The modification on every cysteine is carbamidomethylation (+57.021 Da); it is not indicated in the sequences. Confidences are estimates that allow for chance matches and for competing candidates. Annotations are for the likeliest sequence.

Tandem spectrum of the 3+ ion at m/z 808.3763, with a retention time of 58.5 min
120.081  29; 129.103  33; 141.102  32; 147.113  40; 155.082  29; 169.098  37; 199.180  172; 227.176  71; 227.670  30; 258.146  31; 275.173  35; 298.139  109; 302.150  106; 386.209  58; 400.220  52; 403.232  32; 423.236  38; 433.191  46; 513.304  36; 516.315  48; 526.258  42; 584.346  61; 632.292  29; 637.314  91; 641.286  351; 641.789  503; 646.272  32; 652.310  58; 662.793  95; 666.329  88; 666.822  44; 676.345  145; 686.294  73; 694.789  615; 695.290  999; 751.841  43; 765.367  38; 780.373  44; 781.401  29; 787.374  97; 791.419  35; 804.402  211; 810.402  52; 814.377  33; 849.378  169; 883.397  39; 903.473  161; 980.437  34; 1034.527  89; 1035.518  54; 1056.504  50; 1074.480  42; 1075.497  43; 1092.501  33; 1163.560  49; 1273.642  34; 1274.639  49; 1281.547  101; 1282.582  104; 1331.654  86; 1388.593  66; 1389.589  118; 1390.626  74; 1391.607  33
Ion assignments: 129.103 [y1-H2O], 147.113 [y1], 258.146 [y2-NH3], 275.173 [y2], 298.139 [internal PAE], 386.209 [y3-NH3], 400.220 [b4], 403.232 [y3], 513.304 [b5], 516.315 [y4], 584.346 [b6], 666.329 [y11 2+], 676.345 [y5], 787.374 [y6-NH3], 804.402 [y6], 814.377 [b8-NH3], 903.473 [y7], 1034.527 [y8], 1074.480 [b11-H2O], 1092.501 [b11], 1163.560 [y9], 1331.654 [y11]
Proposed sequence: IANTLACSSSSPAEMVQCLQQK [90%]
Modified residues: only the fixed ones
Monoisotopic mass: 2422.1291 Da
Cleavages seen: 13 of 21
Protein match: Carboxylesterase 3 (CES3, Q6UWW8)
Residues: 275-296
Precursor neutral mass: 2422.107 Da

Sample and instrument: Species: Homo sapiens. Proteomic analysis of colon biopsy tissue from ulcerative colitis patients, comparing responders and non-responders to infliximab, and severe versus mild disease without infliximab history. The aim is to identify candidate drug targets and predictors of non-response to infliximab. Proteolysis: trypsin. Spectra were acquired by HCD fragmentation; the instrument was Orbitrap Exploris 480.